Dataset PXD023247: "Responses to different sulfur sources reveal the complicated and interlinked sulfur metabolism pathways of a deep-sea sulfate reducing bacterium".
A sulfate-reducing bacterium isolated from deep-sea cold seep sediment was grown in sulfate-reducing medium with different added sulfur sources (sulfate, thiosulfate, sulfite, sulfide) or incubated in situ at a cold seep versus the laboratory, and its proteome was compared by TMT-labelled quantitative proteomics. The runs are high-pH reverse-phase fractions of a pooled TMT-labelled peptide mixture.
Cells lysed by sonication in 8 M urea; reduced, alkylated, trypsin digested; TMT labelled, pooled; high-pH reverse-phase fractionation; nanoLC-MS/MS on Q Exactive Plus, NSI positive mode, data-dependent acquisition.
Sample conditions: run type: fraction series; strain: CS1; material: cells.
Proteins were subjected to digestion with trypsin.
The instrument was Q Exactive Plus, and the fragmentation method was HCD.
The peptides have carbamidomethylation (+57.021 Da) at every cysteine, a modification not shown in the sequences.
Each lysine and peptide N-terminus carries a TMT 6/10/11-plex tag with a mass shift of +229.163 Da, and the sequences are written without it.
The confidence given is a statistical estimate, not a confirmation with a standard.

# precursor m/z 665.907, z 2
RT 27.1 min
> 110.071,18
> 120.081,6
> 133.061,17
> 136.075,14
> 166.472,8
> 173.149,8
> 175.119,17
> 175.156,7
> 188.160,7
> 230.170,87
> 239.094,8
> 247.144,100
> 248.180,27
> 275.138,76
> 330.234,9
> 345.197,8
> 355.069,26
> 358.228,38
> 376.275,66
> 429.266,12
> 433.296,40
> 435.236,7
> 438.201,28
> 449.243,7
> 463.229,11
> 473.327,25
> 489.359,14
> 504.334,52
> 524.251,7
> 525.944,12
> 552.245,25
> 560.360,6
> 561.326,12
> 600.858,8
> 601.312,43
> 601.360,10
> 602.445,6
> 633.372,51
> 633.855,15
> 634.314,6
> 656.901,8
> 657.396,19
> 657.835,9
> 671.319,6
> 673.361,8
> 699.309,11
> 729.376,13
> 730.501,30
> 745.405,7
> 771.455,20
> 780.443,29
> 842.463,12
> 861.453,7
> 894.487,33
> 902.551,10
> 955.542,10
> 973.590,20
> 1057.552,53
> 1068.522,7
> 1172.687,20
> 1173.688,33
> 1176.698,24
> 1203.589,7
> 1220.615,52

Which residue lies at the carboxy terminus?
K = lysine.

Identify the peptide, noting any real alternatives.
QAGDQLLK, very strong, 99%

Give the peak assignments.
intact tag = 230.170, a1 = 330.234, b1 = 358.228, y1 = 376.275, b2 = 429.266, y2 = 489.359, b4 = 601.312, y3 = 602.445, precursor-H2O^2+ = 656.901, precursor-NH3^2+ = 657.396, b5 = 729.376, y4 = 730.501, b6 = 842.463, y6 = 902.551, b7 = 955.542, y7 = 973.590

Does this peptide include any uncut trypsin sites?
No, none.

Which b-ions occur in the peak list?
b1, b2, b4, b5, b6 and b7.